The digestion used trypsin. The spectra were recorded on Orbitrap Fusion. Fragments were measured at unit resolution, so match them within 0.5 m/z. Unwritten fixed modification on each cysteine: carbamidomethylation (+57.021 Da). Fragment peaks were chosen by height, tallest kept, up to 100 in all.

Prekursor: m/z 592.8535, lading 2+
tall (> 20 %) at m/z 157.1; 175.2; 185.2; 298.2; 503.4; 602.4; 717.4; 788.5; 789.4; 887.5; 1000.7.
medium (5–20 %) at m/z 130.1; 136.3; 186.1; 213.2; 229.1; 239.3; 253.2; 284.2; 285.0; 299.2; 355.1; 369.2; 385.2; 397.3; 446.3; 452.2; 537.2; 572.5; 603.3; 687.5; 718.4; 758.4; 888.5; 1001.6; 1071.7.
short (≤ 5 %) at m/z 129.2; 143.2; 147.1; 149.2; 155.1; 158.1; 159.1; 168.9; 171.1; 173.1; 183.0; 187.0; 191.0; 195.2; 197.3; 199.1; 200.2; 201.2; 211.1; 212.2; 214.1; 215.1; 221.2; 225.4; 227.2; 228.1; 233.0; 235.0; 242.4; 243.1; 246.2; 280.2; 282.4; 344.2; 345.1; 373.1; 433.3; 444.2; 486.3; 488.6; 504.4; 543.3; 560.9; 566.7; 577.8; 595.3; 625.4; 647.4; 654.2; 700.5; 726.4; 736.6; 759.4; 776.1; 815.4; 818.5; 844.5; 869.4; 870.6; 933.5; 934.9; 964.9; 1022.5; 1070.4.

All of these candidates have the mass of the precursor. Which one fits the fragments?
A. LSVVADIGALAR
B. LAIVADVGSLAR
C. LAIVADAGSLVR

B
b and y ions matched in the spectrum: 4 for A, 14 for B and 12 for C.

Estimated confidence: confident
Fragment matches: 157.1 is y1-H2O+ or a2+ | 175.2 is y1+ | 185.2 is b2+ | 246.2 is y2+ | 280.2 is b3-H2O+ | 298.2 is b3+ | 369.2 is a4+ | 397.3 is b4+ | 446.3 is y4+ | 486.3 is y5-NH3+ | 503.4 is y5+ | 504.4 is y5+ isotope | 602.4 is y6+ | 603.3 is y6+ isotope | 717.4 is y7+ | 718.4 is y7+ isotope | 788.5 is y8+ | 789.4 is y8+ isotope | 887.5 is y9+ | 888.5 is y9+ isotope | 1000.7 is y10+ | 1001.6 is y10+ isotope | 1071.7 is y11+